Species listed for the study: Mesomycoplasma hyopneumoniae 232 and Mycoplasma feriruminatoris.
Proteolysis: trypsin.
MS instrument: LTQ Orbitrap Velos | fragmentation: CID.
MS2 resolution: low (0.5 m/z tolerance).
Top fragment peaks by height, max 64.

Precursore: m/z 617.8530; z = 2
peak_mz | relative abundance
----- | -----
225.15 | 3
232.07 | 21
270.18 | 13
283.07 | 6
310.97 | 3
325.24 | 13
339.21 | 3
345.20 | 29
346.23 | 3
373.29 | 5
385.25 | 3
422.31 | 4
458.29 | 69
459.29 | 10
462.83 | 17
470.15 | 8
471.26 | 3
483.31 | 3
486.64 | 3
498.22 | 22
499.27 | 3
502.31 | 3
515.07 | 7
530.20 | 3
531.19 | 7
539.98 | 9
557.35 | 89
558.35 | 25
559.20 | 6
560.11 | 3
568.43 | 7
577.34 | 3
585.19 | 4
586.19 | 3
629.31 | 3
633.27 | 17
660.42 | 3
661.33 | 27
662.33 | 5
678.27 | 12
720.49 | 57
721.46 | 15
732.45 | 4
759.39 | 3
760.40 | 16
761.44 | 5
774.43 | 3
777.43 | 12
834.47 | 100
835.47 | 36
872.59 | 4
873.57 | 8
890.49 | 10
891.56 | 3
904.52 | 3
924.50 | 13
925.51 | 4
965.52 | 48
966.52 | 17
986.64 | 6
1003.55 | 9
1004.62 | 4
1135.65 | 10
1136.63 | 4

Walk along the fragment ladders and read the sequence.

The precursor sits at m/z 617.8530 with charge 2+, so the neutral mass is 1233.691 Da.

y series, C-terminal residue first, counted from water plus a proton (19.018):
y2 232.07: +213.05 = perhaps G + R, or N + V (order unknown)
y3 345.20: +113.13 = L/I
y4 458.29: +113.09 = L/I
y5 557.35: +99.06 = V
y6 720.49: +163.14 = Y
y7 834.47: +113.98 = N
y8 965.52: +131.05 = M
y10 1135.65: +170.13 = perhaps A + V, or G + L/I (order unknown)
From the last y ion to the intact peptide (MH+): 99.05 = V

b ions read from the N-terminal end; the starting point is a proton (1.007):
b(n) 270.18: +269.17 = perhaps L/I + R (order unknown)
b(n) 678.27: +408.09 = a stretch that the mass alone does not identify
b(n) 777.43: +99.16 = V
b(n) 890.49: +113.06 = L/I
b(n) 1003.55: +113.06 = L/I
Subtract the last b ion from the whole peptide (MH+, less water): 213.14 = perhaps G + R, or N + V (order unknown)

Combined: V<gap 170.13>MNYVLL<gap 213.05>. These steps give only the mass of each gap. L stands for leucine or isoleucine, which have the same mass.

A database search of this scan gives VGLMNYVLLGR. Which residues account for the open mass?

170.13: GL, 170.106 by calculation
213.05: GR, 213.123 by calculation
The peptide's calculated mass is 1233.690 Da.

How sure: confident
Interpreted peaks:
mz,ion
232.07,y2
270.18,b3
345.20,y3
373.29,a4
458.29,y4
459.29,y4 isotope
483.31,y8++
498.22,b5-NH3
499.27,b5-NH3 isotope
539.98,y9++
557.35,y5
558.35,y5 isotope
568.43,y10++
660.42,b6-H2O
661.33,b6-NH3
662.33,b6-NH3 isotope
678.27,b6
720.49,y6
721.46,y6 isotope
759.39,b7-H2O
760.40,b7-NH3
761.44,b7-NH3 isotope
777.43,b7
834.47,y7
835.47,y7 isotope
872.59,b8-H2O
890.49,b8
891.56,b8 isotope
965.52,y8
966.52,y8 isotope
986.64,b9-NH3
1003.55,b9
1004.62,b9 isotope
1135.65,y10
1136.63,y10 isotope